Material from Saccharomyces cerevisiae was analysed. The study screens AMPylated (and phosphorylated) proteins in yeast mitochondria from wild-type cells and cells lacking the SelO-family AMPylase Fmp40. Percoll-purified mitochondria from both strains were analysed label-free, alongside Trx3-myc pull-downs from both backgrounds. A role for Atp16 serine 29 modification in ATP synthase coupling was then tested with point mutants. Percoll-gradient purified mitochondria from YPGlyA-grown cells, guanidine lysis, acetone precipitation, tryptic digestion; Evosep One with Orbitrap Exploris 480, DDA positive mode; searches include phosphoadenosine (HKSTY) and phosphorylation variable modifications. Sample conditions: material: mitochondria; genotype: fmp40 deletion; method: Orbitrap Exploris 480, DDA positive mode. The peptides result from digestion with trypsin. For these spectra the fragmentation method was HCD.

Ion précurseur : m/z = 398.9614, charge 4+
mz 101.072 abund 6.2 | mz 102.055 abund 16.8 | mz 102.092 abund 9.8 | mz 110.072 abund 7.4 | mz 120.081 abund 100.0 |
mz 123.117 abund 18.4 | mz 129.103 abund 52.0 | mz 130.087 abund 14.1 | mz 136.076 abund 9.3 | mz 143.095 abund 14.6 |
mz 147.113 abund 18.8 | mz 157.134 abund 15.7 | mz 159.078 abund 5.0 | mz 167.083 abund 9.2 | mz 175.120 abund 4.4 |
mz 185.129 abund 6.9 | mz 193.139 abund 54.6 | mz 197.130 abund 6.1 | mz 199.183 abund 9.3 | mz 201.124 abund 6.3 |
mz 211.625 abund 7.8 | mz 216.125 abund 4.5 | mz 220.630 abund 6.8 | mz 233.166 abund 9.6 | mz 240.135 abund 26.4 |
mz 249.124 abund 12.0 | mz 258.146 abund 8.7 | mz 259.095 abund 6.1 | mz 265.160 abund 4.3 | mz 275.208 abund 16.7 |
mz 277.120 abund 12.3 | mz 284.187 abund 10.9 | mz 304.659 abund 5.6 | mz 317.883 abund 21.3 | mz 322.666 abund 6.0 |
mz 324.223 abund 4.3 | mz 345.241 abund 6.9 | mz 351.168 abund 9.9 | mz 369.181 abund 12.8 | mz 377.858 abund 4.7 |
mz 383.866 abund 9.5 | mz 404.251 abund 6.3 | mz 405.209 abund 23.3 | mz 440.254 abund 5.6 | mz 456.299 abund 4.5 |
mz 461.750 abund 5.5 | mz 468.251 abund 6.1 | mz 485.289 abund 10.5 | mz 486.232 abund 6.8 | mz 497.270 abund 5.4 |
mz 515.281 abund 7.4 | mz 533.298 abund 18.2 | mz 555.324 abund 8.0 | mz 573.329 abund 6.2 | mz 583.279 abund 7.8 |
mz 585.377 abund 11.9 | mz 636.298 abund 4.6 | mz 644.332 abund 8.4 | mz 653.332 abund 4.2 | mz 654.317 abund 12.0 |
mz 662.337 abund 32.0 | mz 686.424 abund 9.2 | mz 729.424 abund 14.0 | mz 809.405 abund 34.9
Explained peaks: a1 (101.072) | imm. E (102.055) | imm. F (120.081) | y1-H2O (129.103) | y1-NH3 (130.087) | y1 (147.113) | AL-CO internal (157.134) | AL internal (185.129) | b2-NH3 (240.135) | FE-CO internal (249.124) | y4-H2O^2 (258.146) | EE internal (259.095) | y2 (275.208) | FE internal (277.120) | y5-H2O^2 (322.666) | b3-NH3 (369.181) | y3 (404.251) | y6^2 (405.209) | y7^2 (461.750) | b4-NH3 (468.251) | y8^2 (497.270) | y4-H2O (515.281) | y4 (533.298) | b5-NH3 (583.279) | y5-H2O (644.332) | b6-H2O (653.332) | b6-NH3 (654.317) | y5 (662.337) | y6 (809.405)
Interpretation: QKEVDALFEEEKK, 99%
Chemical formula: C70H113N17O25; Precursor error: +4.5 ppm; Share of listed intensity explained: 60%; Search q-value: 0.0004; Order taken from the database: Q1-D5